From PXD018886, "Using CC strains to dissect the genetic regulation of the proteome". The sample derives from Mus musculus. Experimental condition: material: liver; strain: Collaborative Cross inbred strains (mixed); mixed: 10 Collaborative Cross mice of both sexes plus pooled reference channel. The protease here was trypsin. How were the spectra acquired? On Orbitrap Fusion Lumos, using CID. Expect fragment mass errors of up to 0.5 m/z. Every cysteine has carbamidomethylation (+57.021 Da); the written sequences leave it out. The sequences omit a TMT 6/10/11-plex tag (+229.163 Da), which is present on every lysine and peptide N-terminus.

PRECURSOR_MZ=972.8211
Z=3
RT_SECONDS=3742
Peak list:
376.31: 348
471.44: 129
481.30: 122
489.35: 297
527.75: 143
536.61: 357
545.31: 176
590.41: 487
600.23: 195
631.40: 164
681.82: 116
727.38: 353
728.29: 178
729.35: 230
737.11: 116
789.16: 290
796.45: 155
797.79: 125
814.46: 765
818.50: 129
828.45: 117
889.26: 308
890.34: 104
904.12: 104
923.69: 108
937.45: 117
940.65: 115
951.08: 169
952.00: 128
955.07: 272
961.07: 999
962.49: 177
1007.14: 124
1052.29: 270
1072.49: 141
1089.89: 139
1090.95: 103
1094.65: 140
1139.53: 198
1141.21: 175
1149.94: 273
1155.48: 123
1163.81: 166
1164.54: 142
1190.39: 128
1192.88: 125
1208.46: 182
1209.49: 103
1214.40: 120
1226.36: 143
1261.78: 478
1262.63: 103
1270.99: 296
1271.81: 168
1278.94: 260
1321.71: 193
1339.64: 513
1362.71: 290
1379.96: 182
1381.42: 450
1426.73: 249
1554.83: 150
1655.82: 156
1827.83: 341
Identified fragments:
376.31,y1 +K
489.35,y2 +I
590.41,y3 +T
727.38,y4 +H
814.46,y5 +S
481.30,y6(2+) +F
545.31,y7(2+) +Q
1261.78,y9 +GD
631.40,y9(2+)
1362.71,y10 +T
681.82,y10(2+)
1094.65,y17(2+)
600.23,b3 +IQE
729.35,b4 +E
1139.53,b7 +CYS
1339.64,b9 +SL
1426.73,b10 +S
1554.83,b11 +Q
1655.82,b12 +T
828.45,b12(2+)
1827.83,b14 +GD
1270.99,b20(2+)
796.45,y5-H2O
1072.49,y7-NH3
737.11,y11-H2O(2+)
1208.46,b8-H2O
1321.71,b9-H2O
471.44,b2 or y2-H2O
889.26,y14(2+) or b5
1052.29,b16(2+) or b6
1155.48,b18-NH3(2+) or b18-H2O(2+)
728.29,y4 iso1
1262.63,y9 iso1
Candidate: IQEECYSSLSQTGDQFSHTIK
Confidence: confident, 99%
Chemical formula: C120[13C]8H200N30[15N]2O43S
Theoretical neutral mass: 2915.4377 Da
Error: +1.3 ppm
Bonds covered: 14 of 20
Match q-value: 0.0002
Neutral mass: 2915.441 Da
Stretches of unproven order: I1-E3, C5-S7, S8-L9, G13-D14